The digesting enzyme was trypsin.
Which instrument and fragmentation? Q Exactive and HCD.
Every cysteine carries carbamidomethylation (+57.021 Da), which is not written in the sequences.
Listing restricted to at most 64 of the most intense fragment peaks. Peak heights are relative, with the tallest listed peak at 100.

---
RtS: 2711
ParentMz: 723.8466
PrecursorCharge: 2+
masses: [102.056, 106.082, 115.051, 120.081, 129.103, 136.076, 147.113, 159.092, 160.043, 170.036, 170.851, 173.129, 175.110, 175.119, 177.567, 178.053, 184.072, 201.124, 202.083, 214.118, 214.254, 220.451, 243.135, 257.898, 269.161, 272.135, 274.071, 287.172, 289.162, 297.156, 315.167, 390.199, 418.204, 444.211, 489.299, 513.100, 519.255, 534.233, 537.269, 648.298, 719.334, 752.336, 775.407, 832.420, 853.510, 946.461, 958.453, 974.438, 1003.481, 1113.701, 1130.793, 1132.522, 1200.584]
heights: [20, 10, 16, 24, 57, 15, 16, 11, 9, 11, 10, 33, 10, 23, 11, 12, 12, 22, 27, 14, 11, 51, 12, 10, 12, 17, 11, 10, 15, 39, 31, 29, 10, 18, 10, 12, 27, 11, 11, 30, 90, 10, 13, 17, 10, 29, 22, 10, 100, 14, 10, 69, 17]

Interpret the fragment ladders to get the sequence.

Precursor (2+) at m/z 723.8466: neutral mass 1445.679 Da.

y series, C-terminal residue first, counted from water plus a proton (19.018):
y1 175.119: +156.101 = R
y2 289.162: +114.043 = N
y3 418.204: +129.042 = E
y4 519.255: +101.051 = T
y5 648.298: +129.043 = E
y6 719.334: +71.036 = A
y7 832.420: +113.086 = L/I
y8 946.461: +114.041 = N
y9 1003.481: +57.020 = G
y10 1132.522: +129.041 = E
Delta (MH+ - last y): 314.16 = possibly K + W (order not shown)

We read the b series from the N-terminus, starting from a proton (1.007):
b ion 115.051: +114.044 = maybe N, or G + G
b ion 202.083: +87.032 = S
b ion 315.167: +113.084 = L/I
b ion 444.211: +129.044 = E

Result: (114.044 Da)SLEGNLAETENR, incomplete where a mass is shown. Any L could be I.

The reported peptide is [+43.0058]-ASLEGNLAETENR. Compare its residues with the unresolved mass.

114.044 = [+43.0058]-A (calculated 114.043)
Peptide mass: 1445.675 Da (calculated).

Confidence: 90%
Interpreted peaks: 102.056 imm. E; 115.051 b(1)+; 173.129 SL-CO internal; 175.119 y(1)+; 184.072 b(2)-H2O+; 201.124 SL internal; 202.083 b(2)+; 243.135 LE internal; 272.135 y(2)-NH3+; 287.172 a(3)+; 289.162 y(2)+; 297.156 b(3)-H2O+; 315.167 b(3)+; 418.204 y(3)+; 444.211 b(4)+; 519.255 y(4)+; 648.298 y(5)+; 719.334 y(6)+; 832.420 y(7)+; 946.461 y(8)+; 1003.481 y(9)+; 1132.522 y(10)+